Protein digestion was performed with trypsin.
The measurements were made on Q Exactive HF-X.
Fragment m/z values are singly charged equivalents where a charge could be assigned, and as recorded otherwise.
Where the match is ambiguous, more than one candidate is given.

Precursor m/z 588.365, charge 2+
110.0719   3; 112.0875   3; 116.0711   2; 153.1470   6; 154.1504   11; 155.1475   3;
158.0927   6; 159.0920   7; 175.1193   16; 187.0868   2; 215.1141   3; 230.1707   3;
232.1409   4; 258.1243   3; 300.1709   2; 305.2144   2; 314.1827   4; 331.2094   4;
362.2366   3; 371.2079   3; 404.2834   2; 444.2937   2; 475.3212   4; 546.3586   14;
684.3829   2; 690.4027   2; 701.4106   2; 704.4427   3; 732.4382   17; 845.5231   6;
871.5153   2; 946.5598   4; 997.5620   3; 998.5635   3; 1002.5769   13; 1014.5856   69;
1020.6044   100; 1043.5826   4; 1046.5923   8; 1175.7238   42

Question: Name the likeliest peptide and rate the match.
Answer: [TMTpro]-GLAWIVGR, 0.99

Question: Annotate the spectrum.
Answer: immonium R-NH3 112.0875, y1-NH3 158.0927, immonium W 159.0920, y1 175.1193, y2-NH3 215.1141, y2 232.1409, cleaved tag 305.2144, y3-NH3 314.1827, y3 331.2094, b1 362.2366, internal LAW 371.2079, y4 444.2937, b2 475.3212, b3 546.3586, y6-NH3 684.3829, y6 701.4106, a4 704.4427, b4 732.4382, b5 845.5231, p 1175.7238

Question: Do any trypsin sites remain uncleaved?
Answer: No missed cleavages.

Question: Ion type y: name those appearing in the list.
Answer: y1, y2, y3, y4 and y6.

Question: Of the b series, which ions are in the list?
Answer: b1, b2, b3, b4 and b5.